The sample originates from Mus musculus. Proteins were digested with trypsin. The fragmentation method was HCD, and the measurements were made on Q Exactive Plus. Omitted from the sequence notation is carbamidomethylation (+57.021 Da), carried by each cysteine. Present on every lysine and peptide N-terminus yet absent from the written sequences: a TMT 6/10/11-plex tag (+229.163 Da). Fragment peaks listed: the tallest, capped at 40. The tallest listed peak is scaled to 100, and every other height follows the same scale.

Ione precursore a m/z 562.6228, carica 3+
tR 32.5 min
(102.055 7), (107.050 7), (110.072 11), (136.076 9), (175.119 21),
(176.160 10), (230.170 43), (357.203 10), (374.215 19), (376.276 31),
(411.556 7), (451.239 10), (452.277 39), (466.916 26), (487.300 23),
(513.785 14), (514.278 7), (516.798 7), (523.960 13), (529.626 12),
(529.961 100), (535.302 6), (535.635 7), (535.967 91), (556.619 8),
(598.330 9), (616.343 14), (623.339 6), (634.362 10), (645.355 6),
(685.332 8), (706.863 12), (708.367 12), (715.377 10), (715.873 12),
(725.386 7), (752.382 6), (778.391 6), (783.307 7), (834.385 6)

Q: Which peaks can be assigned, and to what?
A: {"Imm-E": 102.06, "whole tag": 230.17, "y1": 376.28, "y5^2+": 452.28, "y6^2+": 516.80, "p-H3PO4^3+": 529.96, "p-H2O^3+": 556.62, "y3": 634.36, "y8^2+": 645.36, "b4-H3PO4": 685.33, "b4": 783.31}

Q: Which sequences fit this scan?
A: S(ph)QEELREEK (confident, 99%)

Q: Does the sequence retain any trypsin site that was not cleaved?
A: Missed sites: 1, after R6.

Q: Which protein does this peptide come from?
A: Afadin (Afdn, Q9QZQ1), residues 1275 to 1283.

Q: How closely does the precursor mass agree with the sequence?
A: Calculation gives m/z 562.6219, hence an error of +1.6 ppm.

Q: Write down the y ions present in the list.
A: y1, y3, y5, y6 and y8.